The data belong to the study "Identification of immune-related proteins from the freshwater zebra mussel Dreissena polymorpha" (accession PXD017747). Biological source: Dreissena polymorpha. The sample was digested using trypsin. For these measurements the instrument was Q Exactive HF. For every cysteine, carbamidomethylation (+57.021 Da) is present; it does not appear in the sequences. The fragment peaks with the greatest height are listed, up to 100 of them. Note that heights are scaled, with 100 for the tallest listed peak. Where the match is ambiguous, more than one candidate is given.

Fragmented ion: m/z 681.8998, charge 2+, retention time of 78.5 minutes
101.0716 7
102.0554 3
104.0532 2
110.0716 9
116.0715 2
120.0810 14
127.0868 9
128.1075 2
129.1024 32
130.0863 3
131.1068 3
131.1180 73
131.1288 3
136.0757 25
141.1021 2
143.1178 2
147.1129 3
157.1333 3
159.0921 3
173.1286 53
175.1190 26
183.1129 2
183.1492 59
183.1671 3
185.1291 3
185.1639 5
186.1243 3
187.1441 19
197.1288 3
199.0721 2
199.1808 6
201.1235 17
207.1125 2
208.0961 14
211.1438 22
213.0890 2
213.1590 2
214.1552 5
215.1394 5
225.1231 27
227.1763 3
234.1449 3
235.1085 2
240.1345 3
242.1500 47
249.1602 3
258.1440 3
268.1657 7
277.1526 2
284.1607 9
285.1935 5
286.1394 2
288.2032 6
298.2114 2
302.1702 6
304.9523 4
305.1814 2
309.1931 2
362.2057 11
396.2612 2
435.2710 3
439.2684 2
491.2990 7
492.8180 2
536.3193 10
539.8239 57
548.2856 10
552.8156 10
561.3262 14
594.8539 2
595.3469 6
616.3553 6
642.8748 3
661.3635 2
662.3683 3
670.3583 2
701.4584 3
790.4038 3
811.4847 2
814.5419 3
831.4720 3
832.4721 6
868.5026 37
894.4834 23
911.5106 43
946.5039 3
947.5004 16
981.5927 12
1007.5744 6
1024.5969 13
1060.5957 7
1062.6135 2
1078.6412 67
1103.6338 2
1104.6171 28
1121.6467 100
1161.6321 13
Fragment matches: no assignments
Peptide: unidentified